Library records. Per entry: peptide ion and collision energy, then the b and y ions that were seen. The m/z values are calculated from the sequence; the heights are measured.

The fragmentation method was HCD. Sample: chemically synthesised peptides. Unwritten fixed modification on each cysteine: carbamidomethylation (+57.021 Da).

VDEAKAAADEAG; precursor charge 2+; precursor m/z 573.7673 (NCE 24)
<peaks>
{147.076, 42} "y2"
{215.103, 32} "b2"
{276.119, 5} "y3"
{344.145, 10} "b3"
{391.146, 5} "y4"
{415.182, 10} "b4"
{436.211, 11} "b9^2+"
{462.183, 6} "y5"
{500.733, 100} "b10^2+"
{533.220, 2} "y6"
{536.251, 41} "b11^2+"
{543.277, 5} "b5"
{604.257, 3} "y7"
{614.314, 6} "b6"
{685.352, 16} "b7"
{732.352, 6} "y8"
{756.389, 13} "b8"
{803.389, 8} "y9"
{871.416, 18} "b9"
{932.432, 13} "y10"
{1000.458, 60} "b10"
{1047.459, 8} "y11"
</peaks>

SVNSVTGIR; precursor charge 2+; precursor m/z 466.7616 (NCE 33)
<peaks>
{175.119, 33} "y1"
{187.108, 24} "b2"
{288.203, 4} "y2"
{301.151, 8} "b3"
{345.224, 26} "y3"
{388.183, 2} "b4"
{446.272, 42} "y4"
{545.341, 21} "y5"
{632.373, 31} "y6"
{746.416, 100} "y7"
</peaks>

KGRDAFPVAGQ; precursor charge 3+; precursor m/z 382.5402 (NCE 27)
<peaks>
{147.076, 57} "y1"
{204.098, 40} "y2"
{275.135, 5} "y3"
{338.182, 33} "b6^2+"
{374.203, 4} "y4"
{386.709, 95} "b7^2+"
{436.243, 100} "b8^2+"
{457.252, 1} "b4"
{471.761, 44} "b9^2+"
{500.272, 26} "b10^2+"
{528.289, 2} "b5"
{675.357, 27} "b6"
{871.478, 4} "b8"
</peaks>

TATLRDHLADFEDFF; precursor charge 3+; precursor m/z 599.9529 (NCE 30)
<peaks>
{166.086, 51} "y1"
{173.092, 2} "b2"
{313.155, 8} "y2"
{398.209, 3} "b7^2+"
{454.751, 6} "b8^2+"
{490.270, 7} "b9^2+"
{543.325, 1} "b5"
{547.783, 34} "b10^2+"
{621.317, 13} "b11^2+"
{658.352, 2} "b6"
{685.839, 17} "b12^2+"
{743.352, 100} "b13^2+"
{795.411, 7} "b7"
{816.886, 6} "b14^2+"
{908.495, 7} "b8"
{979.532, 4} "b9"
{1094.559, 3} "b10"
</peaks>

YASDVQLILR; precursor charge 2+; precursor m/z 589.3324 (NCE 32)
<peaks>
{175.119, 13} "y1"
{235.108, 27} "b2"
{288.203, 10} "y2"
{322.140, 3} "b3"
{401.287, 10} "y3"
{437.167, 5} "b4"
{514.371, 17} "y4"
{536.235, 2} "b5"
{642.430, 36} "y5"
{741.498, 27} "y6"
{856.525, 20} "y7"
{943.557, 100} "y8"
{1014.594, 32} "y9"
</peaks>

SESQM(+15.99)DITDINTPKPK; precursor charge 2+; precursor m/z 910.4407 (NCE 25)
<peaks>
{217.082, 12} "b2"
{244.166, 28} "y2"
{432.173, 4} "b4"
{469.313, 30} "y4"
{570.361, 11} "y5"
{579.208, 10} "b5"
{684.404, 23} "y6"
{694.235, 14} "b6"
{694.858, 7} "y12^2+"
{758.887, 16} "y13^2+"
{797.488, 24} "y7"
{802.403, 100} "y14^2+"
{807.319, 15} "b7"
{912.515, 20} "y8"
{1013.563, 64} "y9"
{1023.394, 13} "b9"
{1126.647, 20} "y10"
{1136.478, 6} "b10"
{1241.674, 27} "y11"
{1250.521, 5} "b11"
{1351.568, 11} "b12"
{1388.709, 19} "y12"
{1576.716, 4} "b14"
</peaks>

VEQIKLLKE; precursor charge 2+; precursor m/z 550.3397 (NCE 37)
<peaks>
{148.060, 58} "y1"
{229.118, 93} "b2"
{276.155, 99} "y2"
{357.177, 100} "b3"
{389.239, 29} "y3"
{436.284, 13} "y7^2+"
{470.261, 21} "b4"
{500.806, 20} "y8^2+"
{502.324, 30} "y4"
{598.356, 6} "b5"
{630.419, 81} "y5"
{711.440, 43} "b6"
{743.503, 53} "y6"
{824.524, 19} "b7"
{871.561, 47} "y7"
{1000.604, 31} "y8"
</peaks>

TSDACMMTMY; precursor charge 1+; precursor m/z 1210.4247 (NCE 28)
<peaks>
{304.114, 14} "b3"
{313.122, 18} "y2"
{375.151, 29} "b4"
{535.182, 72} "b5"
{545.210, 13} "y4"
{666.222, 100} "b6"
{676.250, 19} "y5"
{797.263, 45} "b7"
{898.310, 53} "b8"
{1029.351, 19} "b9"
</peaks>

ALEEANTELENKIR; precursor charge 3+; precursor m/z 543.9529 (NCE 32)
<peaks>
{175.119, 15} "y1"
{185.128, 53} "b2"
{288.203, 11} "y2"
{314.171, 5} "b3"
{386.737, 5} "y6^2+"
{416.298, 6} "y3"
{443.214, 2} "b4"
{451.259, 4} "y7^2+"
{501.783, 19} "y8^2+"
{530.341, 18} "y4"
{558.804, 29} "y9^2+"
{594.323, 58} "y10^2+"
{658.844, 58} "y11^2+"
{723.365, 100} "y12^2+"
{772.468, 38} "y6"
{779.907, 6} "y13^2+"
{901.510, 27} "y7"
{1002.558, 22} "y8"
{1116.601, 14} "y9"
{1187.638, 10} "y10"
</peaks>

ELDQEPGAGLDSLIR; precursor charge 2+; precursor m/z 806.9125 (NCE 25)
<peaks>
{175.119, 3} "y1"
{243.134, 3} "b2"
{288.203, 2} "y2"
{358.161, 2} "b3"
{486.219, 6} "b4"
{488.319, 4} "y4"
{499.785, 12} "y10^2+"
{564.306, 2} "y11^2+"
{603.346, 4} "y5"
{615.262, 27} "b5"
{628.336, 2} "y12^2+"
{685.849, 2} "y13^2+"
{716.430, 2} "y6"
{773.452, 13} "y7"
{840.373, 3} "b8"
{844.489, 3} "y8"
{901.510, 4} "y9"
{998.563, 100} "y10"
{1127.605, 9} "y11"
{1255.664, 2} "y12"
{1370.691, 3} "y13"
</peaks>

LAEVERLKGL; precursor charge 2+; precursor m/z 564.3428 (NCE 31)
<peaks>
{132.102, 7} "y1"
{185.128, 67} "b2"
{189.123, 12} "y2"
{314.171, 29} "b3"
{317.218, 10} "y3"
{407.761, 8} "y7^2+"
{413.239, 3} "b4"
{470.285, 12} "b8^2+"
{472.282, 45} "y8^2+"
{498.795, 20} "b9^2+"
{507.801, 61} "y9^2+"
{586.404, 12} "y5"
{698.383, 14} "b6"
{715.446, 44} "y6"
{811.467, 12} "b7"
{814.515, 54} "y7"
{939.562, 14} "b8"
{943.557, 100} "y8"
{1014.594, 55} "y9"
</peaks>

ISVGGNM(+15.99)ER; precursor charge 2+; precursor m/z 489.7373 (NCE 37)
<peaks>
{175.119, 21} "y1"
{201.123, 41} "b2"
{304.162, 5} "y2"
{340.145, 3} "y6^2+"
{389.679, 3} "y7^2+"
{451.197, 3} "y3"
{565.240, 4} "y4"
{622.261, 18} "y5"
{679.283, 100} "y6"
{778.351, 25} "y7"
{865.383, 29} "y8"
</peaks>